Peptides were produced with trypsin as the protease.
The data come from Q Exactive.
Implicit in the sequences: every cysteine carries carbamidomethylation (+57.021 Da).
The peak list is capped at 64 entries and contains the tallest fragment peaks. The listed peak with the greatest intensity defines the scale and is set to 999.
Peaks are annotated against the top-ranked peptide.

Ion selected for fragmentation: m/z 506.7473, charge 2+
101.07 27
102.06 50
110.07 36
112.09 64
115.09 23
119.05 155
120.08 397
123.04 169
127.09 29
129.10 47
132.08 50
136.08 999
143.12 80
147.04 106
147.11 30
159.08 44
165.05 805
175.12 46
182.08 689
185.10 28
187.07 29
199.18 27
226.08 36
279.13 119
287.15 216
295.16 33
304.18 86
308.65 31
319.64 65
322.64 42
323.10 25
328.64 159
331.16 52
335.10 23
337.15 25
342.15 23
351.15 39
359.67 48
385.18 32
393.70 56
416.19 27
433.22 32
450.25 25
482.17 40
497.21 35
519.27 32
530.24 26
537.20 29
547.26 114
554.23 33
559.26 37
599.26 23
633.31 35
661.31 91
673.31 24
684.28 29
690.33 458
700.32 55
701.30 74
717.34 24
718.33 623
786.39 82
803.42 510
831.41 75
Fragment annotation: immonium E 102.06 | immonium R-NH3 112.09 | immonium F 120.08 | immonium Y 136.08 | y(1) 182.08 | b(2)-NH3 287.15 | y(2) 295.16 | b(2) 304.18 | b(5)-NH3^2 322.64 | b(5)^2 331.16 | b(6)-NH3^2 351.15 | b(6)^2 359.67 | b(3)-NH3 416.19 | b(3) 433.22 | a(4) 519.27 | b(4)-NH3 530.24 | b(4) 547.26 | a(5) 633.31 | b(5) 661.31 | a(6) 690.33 | b(6)-H2O 700.32 | b(6)-NH3 701.30 | b(6) 718.33 | a(7) 803.42 | b(7) 831.41
Proposed peptides:
#1 FRENNGLY, probability 99%
Mods: none
Formula: C45H65N13O14
Monoisotopic mass: 1011.4774 Da
Intensity explained: 64%
Backbone bonds with an ion: 6 of 7
Observed mass: 1011.480 Da
Specificity: one end was not made by the enzyme
Order not fixed by the main ion series: F1-R2